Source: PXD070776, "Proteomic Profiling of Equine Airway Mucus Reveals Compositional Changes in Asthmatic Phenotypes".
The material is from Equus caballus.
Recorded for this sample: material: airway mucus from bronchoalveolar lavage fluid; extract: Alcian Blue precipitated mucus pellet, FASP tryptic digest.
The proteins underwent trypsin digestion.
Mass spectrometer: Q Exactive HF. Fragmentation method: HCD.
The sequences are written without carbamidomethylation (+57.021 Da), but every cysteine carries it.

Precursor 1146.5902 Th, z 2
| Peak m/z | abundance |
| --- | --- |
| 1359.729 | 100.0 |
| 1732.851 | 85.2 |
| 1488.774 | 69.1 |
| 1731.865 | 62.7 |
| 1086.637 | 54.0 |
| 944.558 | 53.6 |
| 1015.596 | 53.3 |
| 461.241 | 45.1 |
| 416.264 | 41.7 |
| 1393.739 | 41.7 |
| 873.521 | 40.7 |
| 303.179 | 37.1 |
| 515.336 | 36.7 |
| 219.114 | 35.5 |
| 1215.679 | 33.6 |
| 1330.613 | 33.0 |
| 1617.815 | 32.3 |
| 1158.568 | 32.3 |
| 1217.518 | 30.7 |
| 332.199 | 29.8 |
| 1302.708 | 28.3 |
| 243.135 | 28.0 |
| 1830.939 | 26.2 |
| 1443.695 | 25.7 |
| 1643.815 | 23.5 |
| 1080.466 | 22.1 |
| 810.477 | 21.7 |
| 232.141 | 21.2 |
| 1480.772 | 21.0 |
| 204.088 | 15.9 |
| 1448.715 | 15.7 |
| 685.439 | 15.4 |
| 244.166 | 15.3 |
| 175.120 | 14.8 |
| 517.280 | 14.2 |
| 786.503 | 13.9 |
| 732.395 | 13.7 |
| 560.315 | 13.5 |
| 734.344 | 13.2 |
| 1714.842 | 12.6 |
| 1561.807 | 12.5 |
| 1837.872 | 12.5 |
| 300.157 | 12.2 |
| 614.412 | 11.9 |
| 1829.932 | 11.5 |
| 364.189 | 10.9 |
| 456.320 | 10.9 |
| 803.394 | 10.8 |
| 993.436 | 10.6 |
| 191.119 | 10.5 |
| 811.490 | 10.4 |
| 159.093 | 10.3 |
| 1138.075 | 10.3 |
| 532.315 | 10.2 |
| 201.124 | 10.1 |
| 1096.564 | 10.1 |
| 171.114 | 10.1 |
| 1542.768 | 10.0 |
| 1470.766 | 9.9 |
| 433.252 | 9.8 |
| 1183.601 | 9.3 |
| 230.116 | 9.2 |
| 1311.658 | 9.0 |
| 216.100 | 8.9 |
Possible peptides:
1. SLYVSVTVILHSGSDMVEAER (confidence 99%)
Modifications: none; Molecular formula: C99H162N26O34S; Calculated monoisotopic mass: 2291.1467 Da; Precursor error: +8.3 ppm; From protein: Complement C3 (C3, A0A9L0RG95); Residues: 396-416; Species: Equus caballus; Order taken from the database: S1-L2, S5-V6, G13-E20
Peak assignments:
y1 175.120
b2 201.124
b3 364.189
b7-18 732.395
b9-18 944.558
y9 993.436
y10 1080.466
precursor-17^2+ 1138.075
y11 1217.518
y12 1330.613
y13 1443.695
y14 1542.768
y15 1643.815
y17 1829.932
Probably mixed in: AFLEVNEEGSEAAASTAVVIAGR, 2+, precursor 1146.08. Ions: b2 219.114, y2 232.141, y3 303.179, b3 332.199, y4 416.264, b4 461.241, y5 515.336, b5 560.315, y7 685.439, b7 803.394, y9 873.521, y11 1015.596, y12 1086.637, y13 1215.679, y14 1302.708, y15 1359.729, y16 1488.774, y17 1617.815, y18 1731.865, y19 1830.939